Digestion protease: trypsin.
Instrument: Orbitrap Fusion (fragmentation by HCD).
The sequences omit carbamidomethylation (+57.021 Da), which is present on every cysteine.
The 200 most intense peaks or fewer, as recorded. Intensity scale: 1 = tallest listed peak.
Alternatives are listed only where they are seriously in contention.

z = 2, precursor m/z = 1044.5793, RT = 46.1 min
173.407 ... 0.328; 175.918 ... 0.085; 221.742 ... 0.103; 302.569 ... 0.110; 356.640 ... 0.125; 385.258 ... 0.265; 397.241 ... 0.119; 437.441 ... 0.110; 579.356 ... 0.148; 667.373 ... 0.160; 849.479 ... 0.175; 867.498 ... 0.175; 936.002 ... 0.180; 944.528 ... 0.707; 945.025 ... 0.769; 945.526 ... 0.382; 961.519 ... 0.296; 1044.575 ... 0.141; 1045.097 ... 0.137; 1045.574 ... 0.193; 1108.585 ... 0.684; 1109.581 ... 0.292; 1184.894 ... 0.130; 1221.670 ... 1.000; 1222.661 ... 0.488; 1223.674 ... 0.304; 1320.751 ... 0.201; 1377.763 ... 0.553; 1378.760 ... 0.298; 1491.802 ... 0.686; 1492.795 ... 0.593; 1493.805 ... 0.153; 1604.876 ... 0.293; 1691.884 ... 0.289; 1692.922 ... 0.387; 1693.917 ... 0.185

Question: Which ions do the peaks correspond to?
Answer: y3 = 385.26; y9 = 961.52; y10 = 1108.59; y11 = 1221.67; y12 = 1320.75; y13 = 1377.76; y14 = 1491.80; y15 = 1604.88; y18++ = 944.53; b4 = 397.24; b9 = 867.50; y18-NH3++ = 936.00; b6-H2O = 579.36; b9-H2O = 849.48; y18++ 13C = 945.03; y18++ 13C2 = 945.53; y10 13C = 1109.58; y13 13C = 1378.76; y14 13C = 1492.80; y14 13C2 = 1493.81

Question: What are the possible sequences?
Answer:
1. LSPVSLNGVIFTTMAATPLR (almost certain, 99%)